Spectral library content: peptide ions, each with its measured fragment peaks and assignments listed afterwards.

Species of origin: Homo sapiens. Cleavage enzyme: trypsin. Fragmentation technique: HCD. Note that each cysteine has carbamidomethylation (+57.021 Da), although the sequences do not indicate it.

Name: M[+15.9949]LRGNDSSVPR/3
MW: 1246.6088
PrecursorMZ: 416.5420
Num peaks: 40
101.071 9
129.102 13
130.086 8
132.077 21
137.116 12
147.113 17
155.127 8
175.119 37 y1+
197.956 11
226.081 11
230.113 8
233.131 8 a2+
243.108 12
255.144 42 y2-NH3+
260.196 13
272.171 94 y2+
320.163 33
350.214 8
352.163 8 b6++
371.240 32 y3+
395.209 22 prec-CH4SO+++
398.722 10
406.252 9
426.281 36
458.271 100 y4+
489.302 24
490.305 36
524.292 8 b5-CH4SO+
545.303 33 y5+
547.275 10
550.793 13 y10++
555.784 54
566.265 11
575.353 13
588.288 9 b5+
588.370 11
589.374 28
639.320 17 b6-CH4SO+
700.407 8
703.316 23 b6+
Confidence in the match: very high

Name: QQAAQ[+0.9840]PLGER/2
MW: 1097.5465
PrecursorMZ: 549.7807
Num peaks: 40
128.082 4
129.066 6
143.082 4 int AA
146.093 8
175.119 7 y1+
201.087 5 int AQ[+0.9840]
211.120 7
212.104 4
223.072 2
239.094 3
239.114 13 b2-H2O+
240.098 25 b2-NH3+
257.125 7 b2+
272.125 4 int AAQ[+0.9840]
283.140 3
286.164 6 y5++
294.110 3
310.152 4 b3-H2O+
311.136 49 b3-NH3+
344.159 2 y3-NH3+
354.180 5
361.184 9 y3+
381.188 3 b4-H2O+
382.173 17 b4-NH3+
474.267 3 y4+
510.234 7 b5-H2O+
511.224 3
531.772 2
532.264 11
540.285 9
540.777 100 prec-H2O++
554.298 4 y5-NH3+
571.321 99 y5+
682.352 6 y6-H2O+
699.383 2
700.365 24 y6+
770.410 4
771.401 28 y7+
841.454 5
842.440 58 y8+
Confidence in the match: very high

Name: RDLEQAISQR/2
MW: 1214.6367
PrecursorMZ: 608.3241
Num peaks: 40
112.087 8 R-NH3 immonium
115.086 4
136.075 5
157.108 7 y1-H2O+
158.092 6 y1-NH3+
175.119 36 y1+
213.086 5
216.097 9 int SQ
255.108 7 b2-NH3+
260.138 5
272.134 13 b2+
286.150 6 y2-NH3+
288.133 5
356.155 7
373.182 12 y3-NH3+
390.208 6 y3+
514.261 12 b4+
560.639 5
566.643 11
574.330 6 y5+
590.807 6
599.318 13 prec-H2O++
599.811 100 prec-NH3++
642.318 10 b5+
685.360 8 y6-NH3+
696.328 6 b6-NH3+
702.387 17 y6+
713.354 21 b6+
798.444 16 a7+
809.413 5 b7-NH3+
826.439 23 b7+
831.429 8 y7+
913.469 12 b8+
928.481 5
944.513 22 y8+
1013.534 10 a9+
1024.507 5 b9-NH3+
1041.530 15 b9+
1059.540 25 y9+
1156.592 9
Confidence in the match: very high